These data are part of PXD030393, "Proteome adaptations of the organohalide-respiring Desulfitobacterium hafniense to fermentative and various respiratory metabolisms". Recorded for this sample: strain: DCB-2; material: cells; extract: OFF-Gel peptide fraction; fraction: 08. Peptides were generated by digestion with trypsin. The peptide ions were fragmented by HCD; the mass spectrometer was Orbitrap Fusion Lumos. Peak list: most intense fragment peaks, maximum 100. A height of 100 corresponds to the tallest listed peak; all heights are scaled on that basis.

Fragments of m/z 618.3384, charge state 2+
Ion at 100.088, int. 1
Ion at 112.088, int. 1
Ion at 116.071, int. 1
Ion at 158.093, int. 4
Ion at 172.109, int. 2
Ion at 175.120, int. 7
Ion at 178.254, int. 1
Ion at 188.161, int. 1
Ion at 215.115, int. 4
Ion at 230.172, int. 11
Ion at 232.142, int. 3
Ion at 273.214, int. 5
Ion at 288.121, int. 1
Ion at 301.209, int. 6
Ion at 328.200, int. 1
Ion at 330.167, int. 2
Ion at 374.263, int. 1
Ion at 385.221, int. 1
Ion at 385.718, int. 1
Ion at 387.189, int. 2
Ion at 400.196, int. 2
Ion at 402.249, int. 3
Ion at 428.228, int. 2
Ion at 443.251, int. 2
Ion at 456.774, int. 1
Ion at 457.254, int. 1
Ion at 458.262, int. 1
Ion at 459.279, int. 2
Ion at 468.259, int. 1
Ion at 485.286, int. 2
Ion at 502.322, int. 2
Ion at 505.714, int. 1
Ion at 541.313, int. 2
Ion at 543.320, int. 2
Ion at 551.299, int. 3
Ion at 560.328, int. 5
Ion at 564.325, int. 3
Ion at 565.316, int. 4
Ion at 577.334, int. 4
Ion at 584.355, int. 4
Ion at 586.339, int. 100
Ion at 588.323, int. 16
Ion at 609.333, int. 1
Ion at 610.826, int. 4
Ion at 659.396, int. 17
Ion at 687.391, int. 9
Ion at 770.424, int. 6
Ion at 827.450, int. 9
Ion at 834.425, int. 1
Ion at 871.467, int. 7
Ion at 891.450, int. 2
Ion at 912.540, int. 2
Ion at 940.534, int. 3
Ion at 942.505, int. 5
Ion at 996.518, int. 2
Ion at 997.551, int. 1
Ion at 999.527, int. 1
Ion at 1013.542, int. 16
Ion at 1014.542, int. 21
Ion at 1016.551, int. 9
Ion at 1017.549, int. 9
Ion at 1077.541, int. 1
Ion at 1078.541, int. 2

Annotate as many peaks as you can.
175.12 is y1, 232.14 is y2, 301.21 is b1, 459.28 is b3, 588.32 is b4, 687.39 is b5, 834.43 is b6, 891.45 is b7, 158.09 is y1-NH3, 215.12 is y2-NH3, 328.20 is y3-NH3, 385.22 is y4-NH3, 485.29 is y5-CH4SO, 584.36 is y6-CH4SO, 770.42 is y8-CH4SO, 871.47 is y9-CH4SO, 827.45 is b7-CH4SO, 940.53 is b8-CH4SO, 997.55 is b9-CH4SO, 273.21 is a1, 374.26 is a2, 560.33 is a4, 659.40 is a5, 586.34 is parent-CH4SO 2+, 609.33 is parent-H2O 2+, 112.09 is immonium R-NH3, 230.17 is intact tag

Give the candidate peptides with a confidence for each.
[TMT6plex]-ATGEVM[Oxidation]GLGR [firm, 99%]

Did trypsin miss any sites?
No site was missed.

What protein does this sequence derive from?
Carbamoyl phosphate synthase large chain (carB, B8FT10), residues 384 to 393.

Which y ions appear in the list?
y1 and y2.

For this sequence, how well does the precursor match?
Referenced to the computed m/z of 618.3344, the error is +6.5 ppm.